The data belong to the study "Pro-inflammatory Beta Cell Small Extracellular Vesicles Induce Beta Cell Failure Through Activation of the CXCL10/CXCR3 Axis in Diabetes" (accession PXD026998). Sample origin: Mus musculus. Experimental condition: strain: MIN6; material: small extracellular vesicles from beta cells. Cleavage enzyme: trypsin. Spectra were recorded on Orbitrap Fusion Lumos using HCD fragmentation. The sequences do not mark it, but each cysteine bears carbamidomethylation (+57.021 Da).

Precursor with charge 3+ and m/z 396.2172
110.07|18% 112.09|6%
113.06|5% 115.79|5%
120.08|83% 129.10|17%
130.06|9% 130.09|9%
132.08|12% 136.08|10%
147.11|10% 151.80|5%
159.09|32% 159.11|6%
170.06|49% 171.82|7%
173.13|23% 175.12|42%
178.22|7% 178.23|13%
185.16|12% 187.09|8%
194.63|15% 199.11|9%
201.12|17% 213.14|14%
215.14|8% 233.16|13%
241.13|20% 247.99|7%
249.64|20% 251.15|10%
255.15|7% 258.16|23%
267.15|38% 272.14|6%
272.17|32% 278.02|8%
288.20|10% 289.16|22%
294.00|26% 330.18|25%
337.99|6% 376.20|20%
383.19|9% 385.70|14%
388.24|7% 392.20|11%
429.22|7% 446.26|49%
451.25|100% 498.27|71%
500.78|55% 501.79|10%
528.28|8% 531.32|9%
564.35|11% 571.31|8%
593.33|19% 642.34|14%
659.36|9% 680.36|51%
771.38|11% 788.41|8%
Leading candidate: WVIEAAEGRR (confident, 99%)
Chemical formula: C52H83N17O15 | Theoretical neutral mass: 1185.6255 Da | Precursor error: +3.6 ppm | Backbone bonds with an ion: 6 of 9 | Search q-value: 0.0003 | Protein: Seizure 6-like protein 2 (Sez6l2, Q4V9Z5) | Protein positions: 378-387 | Order not shown by the fragments: A5-E7, G8-R9
Identified fragments:
175.12  y_1
388.24  y_3
194.63  y_3^2
659.36  y_6
330.18  y_6^2
788.41  y_7
451.25  y_8^2
500.78  y_9^2
528.28  b_4
642.34  y_6-NH3
771.38  y_7-NH3
385.70  y_7-H2O^2
258.16  a_2
112.09  immonium R-NH3
159.09  immonium W